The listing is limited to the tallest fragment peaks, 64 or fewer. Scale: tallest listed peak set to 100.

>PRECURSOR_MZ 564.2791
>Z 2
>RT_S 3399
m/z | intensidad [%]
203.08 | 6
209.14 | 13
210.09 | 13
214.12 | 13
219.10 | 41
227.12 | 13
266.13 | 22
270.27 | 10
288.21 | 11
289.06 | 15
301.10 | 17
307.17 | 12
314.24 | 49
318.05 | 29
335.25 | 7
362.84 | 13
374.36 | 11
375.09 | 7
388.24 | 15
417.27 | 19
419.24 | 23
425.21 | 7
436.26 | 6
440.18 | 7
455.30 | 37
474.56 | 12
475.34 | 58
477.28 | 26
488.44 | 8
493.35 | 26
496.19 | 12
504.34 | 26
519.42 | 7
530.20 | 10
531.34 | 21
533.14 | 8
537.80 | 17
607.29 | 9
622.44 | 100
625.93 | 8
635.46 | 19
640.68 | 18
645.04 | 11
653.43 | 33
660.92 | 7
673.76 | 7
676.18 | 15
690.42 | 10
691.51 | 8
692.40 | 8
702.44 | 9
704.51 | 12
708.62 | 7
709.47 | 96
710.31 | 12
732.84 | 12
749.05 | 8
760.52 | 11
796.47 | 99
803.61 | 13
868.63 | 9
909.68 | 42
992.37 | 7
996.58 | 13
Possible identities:
  MSLSSFSVNR (confidence 99%)
Modifications: none
Molecular formula: C47H78N14O16S
Calculated mass: 1126.5441 Da
Bonds covered: 7 of 9
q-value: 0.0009
Species: Homo sapiens
Order not shown by the fragments: V8-R10
Identified fragments:
* 219.10 = b2
* 314.24 = b3-H2O
* 388.24 = y3
* 419.24 = b4
* 455.30 = y8²⁺
* 475.34 = y4
* 622.44 = y5
* 653.43 = b6
* 692.40 = y6-NH3
* 709.47 = y6
* 710.31 = y6 13C
* 796.47 = y7
* 909.68 = y8
* 996.58 = y9

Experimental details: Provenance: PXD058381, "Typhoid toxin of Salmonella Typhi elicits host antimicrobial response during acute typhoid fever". Organism: Homo sapiens. Sample details: material: blood plasma, immunodepleted of 14 abundant proteins. The digesting enzyme was trypsin. Instrument and fragmentation method: LTQ Orbitrap Elite, CID. Low-resolution MS/MS; allow 0.5 m/z on fragment masses.